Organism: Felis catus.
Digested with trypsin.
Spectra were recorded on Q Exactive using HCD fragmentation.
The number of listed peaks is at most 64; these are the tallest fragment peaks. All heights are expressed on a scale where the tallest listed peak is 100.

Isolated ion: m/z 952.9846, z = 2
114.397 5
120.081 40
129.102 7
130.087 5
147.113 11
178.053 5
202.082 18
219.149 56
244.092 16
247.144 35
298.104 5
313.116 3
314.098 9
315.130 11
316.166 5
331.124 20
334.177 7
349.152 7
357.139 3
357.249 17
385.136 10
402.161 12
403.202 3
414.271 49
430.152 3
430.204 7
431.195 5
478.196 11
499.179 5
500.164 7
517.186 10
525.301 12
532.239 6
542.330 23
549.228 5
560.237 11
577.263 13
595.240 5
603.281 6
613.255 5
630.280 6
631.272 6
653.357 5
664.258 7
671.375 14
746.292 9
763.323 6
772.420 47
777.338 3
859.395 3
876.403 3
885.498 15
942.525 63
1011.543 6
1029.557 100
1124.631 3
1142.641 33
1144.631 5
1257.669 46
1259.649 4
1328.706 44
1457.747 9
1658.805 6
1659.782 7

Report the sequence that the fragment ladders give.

Since the precursor at m/z 952.9846 has charge 2+, its neutral mass is 1903.955 Da.

y ions read from the C-terminal end; the starting point is water plus a proton (19.018):
y1 147.113: +128.095 = K
y3 357.249: +210.136 = a mass that would fit L/I + P
y4 414.271: +57.022 = G
y5 542.330: +128.059 = Q
y6 671.375: +129.045 = E
y7 772.420: +101.045 = T
y8 885.498: +113.078 = L/I
y9 942.525: +57.027 = G
y10 1029.557: +87.032 = S
y11 1142.641: +113.084 = L/I
y12 1257.669: +115.028 = D
y13 1328.706: +71.037 = A
y14 1457.747: +129.041 = E
Last y ion to whole peptide (MH+): 447.21 = a gap, left open

b series, read from the N-terminus, starting from a proton (1.007):
b2 247.144: +246.137 = a mass that would fit F + V
b3 334.177: +87.033 = S
b5 577.263: +243.086 = a mass that would fit D + Q, or E + N, or G + W
b 763.323: +186.060 = a mass that would fit W, or A + D, or E + G
b 876.403: +113.080 = L/I

b 334.177 plus y 1457.747 differs from the neutral mass plus two protons by 114.05 = N

These steps get as far as [gap 246.137]SNEADLSGLTEQG[gap 210.136]K, leaving the gaps open. L is written for L/I.

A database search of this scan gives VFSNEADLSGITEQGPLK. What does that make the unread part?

246.137: VF, 246.137 by calculation
210.136: PL, 210.137 by calculation
Peptide mass: 1903.953 Da (calculated).

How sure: very high
Interpreted peaks: 120.081 [Imm-F], 129.102 [y1-H2O], 130.087 [y1-NH3], 147.113 [y1], 202.082 [SN internal], 219.149 [a2], 244.092 [NE internal], 247.144 [b2], 313.116 [SNE-H2O internal], 315.130 [NEA internal], 316.166 [b3-H2O], 331.124 [SNE internal], 334.177 [b3], 349.152 [FSN internal], 357.249 [y3], 402.161 [SNEA internal], 414.271 [y4], 430.204 [b4-H2O], 431.195 [b4-NH3], 478.196 [FSNE internal], 525.301 [y5-NH3], 542.330 [y5], 560.237 [b5-NH3], 577.263 [b5], 631.272 [b6-NH3], 653.357 [y6-H2O], 671.375 [y6], 746.292 [b7-NH3], 763.323 [b7], 772.420 [y7], 876.403 [b8], 885.498 [y8], 942.525 [y9], 1011.543 [y10-H2O], 1029.557 [y10], 1124.631 [y11-H2O], 1142.641 [y11], 1257.669 [y12], 1328.706 [y13], 1457.747 [y14]